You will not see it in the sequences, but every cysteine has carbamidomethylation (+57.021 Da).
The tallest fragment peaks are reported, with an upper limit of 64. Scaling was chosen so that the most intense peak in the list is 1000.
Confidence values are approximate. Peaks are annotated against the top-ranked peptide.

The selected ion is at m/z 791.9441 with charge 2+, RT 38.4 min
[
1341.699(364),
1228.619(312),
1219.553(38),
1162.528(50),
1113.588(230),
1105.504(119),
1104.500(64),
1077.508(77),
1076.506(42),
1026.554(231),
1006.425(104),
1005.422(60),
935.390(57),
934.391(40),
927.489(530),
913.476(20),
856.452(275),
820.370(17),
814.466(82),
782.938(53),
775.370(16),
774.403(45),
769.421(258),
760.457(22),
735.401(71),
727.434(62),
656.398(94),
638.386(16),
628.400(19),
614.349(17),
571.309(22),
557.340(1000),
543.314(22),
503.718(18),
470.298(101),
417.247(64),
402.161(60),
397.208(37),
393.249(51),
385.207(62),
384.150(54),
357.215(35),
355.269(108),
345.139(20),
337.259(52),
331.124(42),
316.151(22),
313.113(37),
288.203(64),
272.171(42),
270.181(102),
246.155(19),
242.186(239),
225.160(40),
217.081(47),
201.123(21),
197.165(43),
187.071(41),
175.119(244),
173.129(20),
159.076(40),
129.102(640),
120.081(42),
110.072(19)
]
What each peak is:
mz,ion
159.076,int. AS
175.119,y1
225.160,b2-NH3
242.186,b2
246.155,y2
316.151,int. LDS
337.259,b3-H2O
355.269,b3
357.215,int. KLD
470.298,b4
628.400,a6
638.386,b6-H2O
656.398,b6
727.434,b7
735.401,y14^2+
769.421,y7
782.938,precursor-H2O^2+
814.466,b8
856.452,y8
927.489,y9
1026.554,b10
1113.588,y11
1228.619,y12
1341.699,y13
Peptide: LKLDSVASPDPTLAR (99%)
Modifications: none
Bond coverage: 10 of 14
Order not shown by the fragments: S5-V6, P9-D10, P11-L13

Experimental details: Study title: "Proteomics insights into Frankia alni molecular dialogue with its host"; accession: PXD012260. In terms of species, the sample is from Frankia alni ACN14a. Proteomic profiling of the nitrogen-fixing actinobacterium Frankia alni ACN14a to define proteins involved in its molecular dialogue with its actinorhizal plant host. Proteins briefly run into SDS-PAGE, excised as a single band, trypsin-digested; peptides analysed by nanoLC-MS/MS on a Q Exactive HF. The enzyme used for digestion was trypsin.